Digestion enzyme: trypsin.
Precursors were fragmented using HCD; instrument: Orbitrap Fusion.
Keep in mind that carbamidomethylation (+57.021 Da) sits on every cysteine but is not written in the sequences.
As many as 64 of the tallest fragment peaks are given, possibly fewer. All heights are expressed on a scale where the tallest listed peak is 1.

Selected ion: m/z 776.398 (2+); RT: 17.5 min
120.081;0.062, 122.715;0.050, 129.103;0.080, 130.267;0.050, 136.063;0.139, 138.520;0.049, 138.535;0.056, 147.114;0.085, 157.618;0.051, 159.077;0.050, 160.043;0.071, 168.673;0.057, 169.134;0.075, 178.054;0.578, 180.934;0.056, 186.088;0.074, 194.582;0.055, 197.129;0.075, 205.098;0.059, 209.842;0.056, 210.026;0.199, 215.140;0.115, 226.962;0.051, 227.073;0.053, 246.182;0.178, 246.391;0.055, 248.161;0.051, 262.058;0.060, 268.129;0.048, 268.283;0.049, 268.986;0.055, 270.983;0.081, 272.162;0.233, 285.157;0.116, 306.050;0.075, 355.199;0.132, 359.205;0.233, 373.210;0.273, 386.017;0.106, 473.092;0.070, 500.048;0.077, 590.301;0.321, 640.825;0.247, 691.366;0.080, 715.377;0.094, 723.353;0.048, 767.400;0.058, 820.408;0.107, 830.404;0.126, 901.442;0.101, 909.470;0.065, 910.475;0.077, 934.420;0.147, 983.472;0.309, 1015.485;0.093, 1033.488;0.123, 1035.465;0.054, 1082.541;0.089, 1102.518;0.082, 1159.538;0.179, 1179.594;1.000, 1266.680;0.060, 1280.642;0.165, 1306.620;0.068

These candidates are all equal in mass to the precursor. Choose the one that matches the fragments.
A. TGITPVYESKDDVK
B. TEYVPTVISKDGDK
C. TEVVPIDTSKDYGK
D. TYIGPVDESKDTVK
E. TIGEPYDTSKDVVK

A.

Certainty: 0.99
What each peak is:
129.103 y1-H2O
147.114 y1
159.077 b2
169.134 int PV-CO
197.129 int PV
215.140 int IT
246.182 y2
272.162 b3
355.199 b4-H2O
373.210 b4
590.301 y10 2+
640.825 y11 2+
691.366 y6
767.400 prec-H2O 2+
820.408 y7
983.472 y8
1082.541 y9
1179.594 y10
1280.642 y11
1306.620 b12